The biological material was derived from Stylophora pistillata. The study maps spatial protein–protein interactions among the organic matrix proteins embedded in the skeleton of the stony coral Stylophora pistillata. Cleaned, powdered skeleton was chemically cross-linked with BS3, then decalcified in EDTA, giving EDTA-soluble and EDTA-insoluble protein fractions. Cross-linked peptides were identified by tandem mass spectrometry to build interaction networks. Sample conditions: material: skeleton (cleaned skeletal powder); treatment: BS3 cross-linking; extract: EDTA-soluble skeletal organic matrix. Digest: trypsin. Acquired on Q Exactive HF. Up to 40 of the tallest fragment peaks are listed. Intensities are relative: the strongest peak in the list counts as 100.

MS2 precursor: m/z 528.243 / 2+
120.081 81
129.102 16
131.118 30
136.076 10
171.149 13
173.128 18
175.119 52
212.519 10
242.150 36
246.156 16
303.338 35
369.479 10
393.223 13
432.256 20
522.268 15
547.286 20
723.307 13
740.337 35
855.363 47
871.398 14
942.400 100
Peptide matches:
* LSDW[Dioxidation]EFAR - 90%
Modified residues: dioxidation on W4 | Matched intensity: 65% | Backbone bonds with an ion: 7 of 7 | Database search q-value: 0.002
Fragment assignments:
120.081 81 imm F
129.102 16 none
131.118 30 none
136.076 10 none
171.149 13 none
173.128 18 a_2
175.119 52 y_1
212.519 10 none
242.150 36 none
246.156 16 y_2
303.338 35 none
369.479 10 none
393.223 13 y_3
432.256 20 none
522.268 15 y_4
547.286 20 none
723.307 13 y_5-NH3
740.337 35 y_5
855.363 47 y_6
871.398 14 none
942.400 100 y_7